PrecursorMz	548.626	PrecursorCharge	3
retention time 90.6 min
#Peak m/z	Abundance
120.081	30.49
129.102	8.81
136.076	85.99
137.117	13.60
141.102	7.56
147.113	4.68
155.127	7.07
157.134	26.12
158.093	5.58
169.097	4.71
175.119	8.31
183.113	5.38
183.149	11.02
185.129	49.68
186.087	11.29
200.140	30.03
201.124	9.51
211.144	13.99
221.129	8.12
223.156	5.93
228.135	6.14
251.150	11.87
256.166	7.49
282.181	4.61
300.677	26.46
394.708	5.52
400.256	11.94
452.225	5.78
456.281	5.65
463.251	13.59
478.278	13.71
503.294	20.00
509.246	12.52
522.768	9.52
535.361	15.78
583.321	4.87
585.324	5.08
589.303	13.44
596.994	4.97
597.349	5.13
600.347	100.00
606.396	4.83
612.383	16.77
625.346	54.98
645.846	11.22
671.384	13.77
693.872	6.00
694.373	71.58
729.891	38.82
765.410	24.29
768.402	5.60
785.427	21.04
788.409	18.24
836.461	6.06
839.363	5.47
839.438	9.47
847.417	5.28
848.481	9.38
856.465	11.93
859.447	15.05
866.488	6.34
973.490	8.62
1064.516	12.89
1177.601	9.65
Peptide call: HLLNFYANAPSIQR
Estimated confidence: 99%
Molecular formula: C75H114N22O20
Theoretical neutral mass: 1642.8580 Da
Bonds covered: 9 of 13
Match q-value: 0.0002
Source protein: GH05406p (mRpS30, Q9VXP3)
Species: Drosophila melanogaster
Residues the ladder does not order: H1-L2, L3-N4, S11-Q13
Ions assigned: 120.081 imm F, 136.076 imm Y, 141.102 internal-AP-CO, 158.093 y1-NH3, 169.097 internal-AP, 175.119 y1, 183.113 internal-SI-H2O, 186.087 internal-AN, 200.140 internal-LN-CO, 201.124 internal-SI, 223.156 a2, 228.135 internal-LN, 251.150 b2, 300.677 y5²⁺, 394.708 b6²⁺, 478.278 b4, 503.294 y4, 522.768 b9²⁺, 583.321 y5-NH3, 597.349 a5, 600.347 y5, 625.346 b5, 671.384 y6, 768.402 y7-NH3, 785.427 y7, 788.409 b6, 839.438 y8-NH3, 856.465 y8, 859.447 b7, 973.490 b8

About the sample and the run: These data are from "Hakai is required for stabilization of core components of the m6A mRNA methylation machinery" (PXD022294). The sample was prepared from Drosophila melanogaster. Sample details: strain: S2R+; material: cells; silac mix: Hakai knockdown (heavy) vs lacZ control knockdown (light), forward. Protein cleavage by trypsin. Note that the data were acquired on Q Exactive Plus with HCD fragmentation.